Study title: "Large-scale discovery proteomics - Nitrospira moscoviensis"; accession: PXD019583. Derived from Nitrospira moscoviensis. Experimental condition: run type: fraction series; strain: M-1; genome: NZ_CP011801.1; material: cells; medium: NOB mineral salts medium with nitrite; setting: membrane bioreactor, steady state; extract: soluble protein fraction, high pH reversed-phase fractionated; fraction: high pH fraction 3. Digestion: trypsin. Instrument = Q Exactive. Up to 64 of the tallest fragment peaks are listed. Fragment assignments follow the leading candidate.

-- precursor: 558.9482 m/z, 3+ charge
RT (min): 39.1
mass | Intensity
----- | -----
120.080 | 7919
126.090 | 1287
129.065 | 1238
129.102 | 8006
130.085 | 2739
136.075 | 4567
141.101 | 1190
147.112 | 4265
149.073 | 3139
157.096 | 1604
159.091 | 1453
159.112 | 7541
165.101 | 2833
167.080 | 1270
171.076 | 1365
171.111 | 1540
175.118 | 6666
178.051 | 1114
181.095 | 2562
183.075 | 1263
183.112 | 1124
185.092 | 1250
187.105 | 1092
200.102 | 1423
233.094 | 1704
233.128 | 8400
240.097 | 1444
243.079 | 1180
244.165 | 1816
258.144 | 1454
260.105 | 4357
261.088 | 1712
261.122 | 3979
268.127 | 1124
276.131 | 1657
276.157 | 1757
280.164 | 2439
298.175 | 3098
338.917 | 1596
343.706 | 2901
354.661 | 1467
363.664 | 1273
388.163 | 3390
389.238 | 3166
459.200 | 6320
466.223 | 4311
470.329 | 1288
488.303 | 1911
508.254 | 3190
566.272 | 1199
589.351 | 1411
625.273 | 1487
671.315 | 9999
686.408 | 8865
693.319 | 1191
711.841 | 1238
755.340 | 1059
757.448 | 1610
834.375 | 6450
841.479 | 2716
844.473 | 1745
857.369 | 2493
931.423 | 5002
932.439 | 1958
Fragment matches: 147.112 is y1, 276.157 is y2, 389.238 is y3, 488.303 is y4, 589.351 is y5, 686.408 is y6, 343.706 is y6(2+), 757.448 is y7, 844.473 is y8, 260.105 is b2, 388.163 is b3, 459.200 is b4, 129.102 is y1-H2O, 130.085 is y1-NH3, 258.144 is y2-H2O, 243.079 is b2-NH3, 625.273 is b6-H2O, 280.164 is internal PTV-H2O, 298.175 is internal PTV
Putative peptide: MQQAPSTSSAPTVLEK - near certain
Chemical formula: C70H119N19O26S
Precursor mass error: -4.0 ppm
Matched intensity: 34%
Cleavages seen: 11 of 15
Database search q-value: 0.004
Protein match: Putative Quinol-cytochrome c reductase, cytochrome b subunit (NITMOv2_0735, A0A0K2G872)
Residues: 4-19
Taxon: Nitrospira moscoviensis
Measured neutral mass: 1673.823 Da